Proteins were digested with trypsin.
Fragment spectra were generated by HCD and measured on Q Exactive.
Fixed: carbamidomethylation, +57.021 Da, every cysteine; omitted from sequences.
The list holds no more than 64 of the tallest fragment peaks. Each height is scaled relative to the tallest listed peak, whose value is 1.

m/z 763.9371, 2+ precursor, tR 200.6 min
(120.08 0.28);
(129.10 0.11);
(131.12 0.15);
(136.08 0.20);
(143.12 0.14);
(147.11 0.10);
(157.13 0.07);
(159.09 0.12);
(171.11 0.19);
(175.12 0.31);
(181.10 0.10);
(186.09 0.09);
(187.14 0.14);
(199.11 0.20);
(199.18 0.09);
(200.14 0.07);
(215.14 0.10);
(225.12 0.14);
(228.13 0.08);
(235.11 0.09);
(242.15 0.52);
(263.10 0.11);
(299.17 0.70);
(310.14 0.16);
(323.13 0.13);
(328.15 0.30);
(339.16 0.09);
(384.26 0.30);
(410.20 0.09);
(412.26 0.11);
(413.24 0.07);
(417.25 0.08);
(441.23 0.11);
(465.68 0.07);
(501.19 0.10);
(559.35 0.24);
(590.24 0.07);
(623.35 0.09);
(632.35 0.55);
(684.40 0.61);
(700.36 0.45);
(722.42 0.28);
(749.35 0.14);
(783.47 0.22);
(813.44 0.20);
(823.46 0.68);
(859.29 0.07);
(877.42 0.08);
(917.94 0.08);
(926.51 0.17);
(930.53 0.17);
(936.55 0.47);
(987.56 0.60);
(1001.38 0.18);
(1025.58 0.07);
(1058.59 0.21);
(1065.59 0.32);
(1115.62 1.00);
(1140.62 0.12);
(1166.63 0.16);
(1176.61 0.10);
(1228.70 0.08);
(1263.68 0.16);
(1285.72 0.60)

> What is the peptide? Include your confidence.
IQGIGAGFVPAVLER
Confidence: 0.99

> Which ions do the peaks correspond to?
F immonium 120.08, int GI-CO 143.12, int GI 171.11, y1 175.12, int QG 186.09, b2-NH3 225.12, int GIG 228.13, b2 242.15, b3 299.17, a4 384.26, b4 412.26, int AVLE 413.24, y3 417.25, y6 684.40, y7 783.47, y9 987.56, y10 1058.59, y11 1115.62, y12 1228.70, y13 1285.72
Probable second peptide in the scan: FDPTEITYGTLLR [z=2] - b2 263.10, y5 559.35, y6 722.42, y7 823.46, y8 936.55, y9 1065.59, y10 1166.63, y11 1263.68